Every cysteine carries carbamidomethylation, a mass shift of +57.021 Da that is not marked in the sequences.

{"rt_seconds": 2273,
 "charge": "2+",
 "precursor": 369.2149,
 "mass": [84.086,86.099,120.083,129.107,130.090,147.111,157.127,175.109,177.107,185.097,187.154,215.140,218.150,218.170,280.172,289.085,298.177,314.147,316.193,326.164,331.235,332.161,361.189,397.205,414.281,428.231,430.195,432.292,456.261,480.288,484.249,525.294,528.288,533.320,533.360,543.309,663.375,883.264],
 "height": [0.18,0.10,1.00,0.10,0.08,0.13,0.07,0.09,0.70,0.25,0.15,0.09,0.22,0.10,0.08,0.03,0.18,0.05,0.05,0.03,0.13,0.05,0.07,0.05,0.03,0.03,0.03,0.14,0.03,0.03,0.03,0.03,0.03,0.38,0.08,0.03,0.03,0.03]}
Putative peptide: GFTTLAK
How sure: tentative, 60%
Alternatives: GFTTIAK - speculative, 30%
Assigned peaks, assuming the first: 86.099: L/I immonium, 120.083: F immonium, 147.111: y1, 215.140: int(TL), 218.150: y2, 331.235: y3, 533.320: y5, 663.375: y6-NH3

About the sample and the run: Conditions of this sample: organism: Helicobacter pylori. For digestion, trypsin was used.